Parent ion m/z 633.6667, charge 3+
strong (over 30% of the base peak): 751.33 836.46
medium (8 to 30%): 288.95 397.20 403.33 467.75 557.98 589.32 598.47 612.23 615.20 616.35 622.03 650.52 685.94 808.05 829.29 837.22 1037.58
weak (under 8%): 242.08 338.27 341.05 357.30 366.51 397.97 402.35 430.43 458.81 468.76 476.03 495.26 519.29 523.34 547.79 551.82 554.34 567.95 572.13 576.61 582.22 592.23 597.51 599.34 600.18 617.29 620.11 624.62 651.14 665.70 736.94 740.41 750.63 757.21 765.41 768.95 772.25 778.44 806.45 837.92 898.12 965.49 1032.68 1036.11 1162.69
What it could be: {"NIGIMAHIDAGKTTATER": "very strong"}
Molecular formula: C79H135N25O27S | Theoretical neutral mass: 1897.9680 Da | Precursor mass error: +5.4 ppm | Matched intensity: 38% | Source protein: Elongation factor G (fusA, A0A2T5IP98) | Residues the ladder does not order: N1-I2, I8-D9, A10-G11, K12-R18
Explained peaks: 836.46 y16(2+) | 751.33 y14(2+) | 467.75 y9(2+) | 557.98 y16(3+) | 808.05 y15(2+) | 685.94 y13(2+) | 650.52 y12(2+) | 1162.69 y11 | 806.45 y7 | 965.49 b9

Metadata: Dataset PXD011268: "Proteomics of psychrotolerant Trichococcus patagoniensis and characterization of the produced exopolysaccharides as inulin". Species: Trichococcus patagoniensis. The study examines cold adaptation in the psychrotolerant bacterium Trichococcus patagoniensis, which grows best at 30 °C but can grow below 0 °C and produces exopolysaccharide in the cold. Proteomes of cells grown at 0 °C and 30 °C were compared in quadruplicate cultures. Each sample was split into 4 gel slices, and the exopolysaccharide was characterised. Experimental condition: strain: DSM 18806T; material: cells; treatment: growth at 0 °C; extract: French press lysate, in-gel tryptic digest; fraction: gel slice b. Proteolysis: trypsin. Recorded with CID fragmentation (instrument: LTQ Orbitrap). MS2 resolution: low (0.5 m/z tolerance).